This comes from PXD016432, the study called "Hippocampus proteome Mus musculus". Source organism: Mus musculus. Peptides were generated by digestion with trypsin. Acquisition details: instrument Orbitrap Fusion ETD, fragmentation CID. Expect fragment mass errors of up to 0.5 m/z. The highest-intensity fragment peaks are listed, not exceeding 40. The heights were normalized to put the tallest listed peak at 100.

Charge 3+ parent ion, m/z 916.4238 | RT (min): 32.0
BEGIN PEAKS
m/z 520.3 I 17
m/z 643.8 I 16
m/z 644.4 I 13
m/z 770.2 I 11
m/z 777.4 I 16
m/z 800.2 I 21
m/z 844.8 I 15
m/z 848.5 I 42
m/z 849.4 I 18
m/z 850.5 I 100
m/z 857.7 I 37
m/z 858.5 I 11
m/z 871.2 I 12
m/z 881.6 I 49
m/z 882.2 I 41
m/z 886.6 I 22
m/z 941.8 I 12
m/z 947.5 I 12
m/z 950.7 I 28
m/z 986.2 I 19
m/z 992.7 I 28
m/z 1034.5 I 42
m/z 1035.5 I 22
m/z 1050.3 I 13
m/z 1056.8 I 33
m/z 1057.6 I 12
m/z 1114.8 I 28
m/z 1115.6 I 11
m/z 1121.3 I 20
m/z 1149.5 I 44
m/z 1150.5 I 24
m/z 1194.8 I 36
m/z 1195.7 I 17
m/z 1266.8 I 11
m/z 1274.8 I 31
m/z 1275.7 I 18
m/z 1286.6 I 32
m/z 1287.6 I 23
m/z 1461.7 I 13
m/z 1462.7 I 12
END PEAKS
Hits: {"AKC(cam)FEKNEAIQAAHDSVAQEGQC(cam)R": "99%"}
Mass error: -2.0 ppm
Bond coverage: 14 of 23
Observed mass: 2746.250 Da
Residues the ladder does not order: A1-K2, N7-E8, A9-A13, G21-R24
Peak assignments: 520.3 y4 | 643.8 y11(2+) | 777.4 y6 | 800.2 b14(2+) | 848.5 y7 | 849.4 y7+i | 850.5 y22(3+) or a7 | 857.7 b15(2+) | 871.2 y16(2+) | 947.5 y8 | 950.7 b17(2+) | 986.2 b18(2+) | 992.7 y18(2+) | 1034.5 y9 | 1035.5 y9+i | 1050.3 b19(2+) | 1056.8 y19(2+) | 1114.8 b20(2+) | 1121.3 y20(2+) | 1149.5 y10 | 1150.5 y10+i | 1194.8 y21(2+) | 1274.8 y22(2+) | 1286.6 y11 | 1287.6 y11+i | 1461.7 b13 | 1462.7 b13+i